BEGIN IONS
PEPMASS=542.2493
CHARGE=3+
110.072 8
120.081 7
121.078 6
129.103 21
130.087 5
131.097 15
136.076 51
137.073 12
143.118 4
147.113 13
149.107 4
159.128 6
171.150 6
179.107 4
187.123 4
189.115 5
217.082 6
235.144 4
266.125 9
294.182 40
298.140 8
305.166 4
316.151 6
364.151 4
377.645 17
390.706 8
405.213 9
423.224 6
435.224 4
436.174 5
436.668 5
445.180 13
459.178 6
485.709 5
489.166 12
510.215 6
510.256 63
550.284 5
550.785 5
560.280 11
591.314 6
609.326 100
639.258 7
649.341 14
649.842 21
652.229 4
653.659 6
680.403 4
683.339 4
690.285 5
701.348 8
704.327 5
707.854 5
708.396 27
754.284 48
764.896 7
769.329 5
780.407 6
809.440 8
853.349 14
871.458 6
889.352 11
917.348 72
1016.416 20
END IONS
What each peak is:
y1 +K: 147.113
y2 +F: 294.182
y3 +E: 423.224
y4 +S: 510.256
y5 +V: 609.326
y5²⁺: 305.166
y6 +V: 708.396
y7 +Y: 871.458
b3 +AGH: 266.125
b5 +PM[Oxidation]: 510.215
b6 +E: 639.258
b7 +D: 754.284
b7²⁺: 377.645
b8 +Y: 917.348
b8²⁺: 459.178
b9 +V: 1016.416
y1-H2O: 129.103
y1-NH3: 130.087
y3-H2O: 405.213
y5-H2O: 591.314
b7-CH4SO: 690.285
b8-CH4SO: 853.349
a8: 889.352
int. SE: 217.082
int. VSE-H2O: 298.140
int. VSE: 316.151
int. SEF: 364.151
int. PM[Oxidation]ED: 489.166
int. PM[Oxidation]EDY: 652.229
immonium H: 110.072
immonium F: 120.081
immonium Y: 136.076
Interpretation: AGHPM[Oxidation]EDYVVSEFK (high)
Molecular formula: C72H105N17O24S
Calculated monoisotopic mass: 1623.7239 Da
Matched intensity: 74%
Cleavages seen: 10 of 13
Protein match: Probable protein phosphatase 2C 20 (PPC3-1.2, Q9SIU8)
Protein positions: 41-54
Protein's organism: Arabidopsis thaliana
Measured neutral mass: 1623.726 Da
Order not shown by the fragments: A1-H3, P4-M5

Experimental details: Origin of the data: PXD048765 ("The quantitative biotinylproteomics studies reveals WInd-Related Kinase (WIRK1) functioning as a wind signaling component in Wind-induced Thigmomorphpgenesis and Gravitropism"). The sample was obtained from Arabidopsis thaliana. Recorded for this sample: material: aerial parts; treatment: wind 4 m/s for 5 min; genotype: MKK1-TurboID transgenic. Run on Orbitrap Fusion Lumos.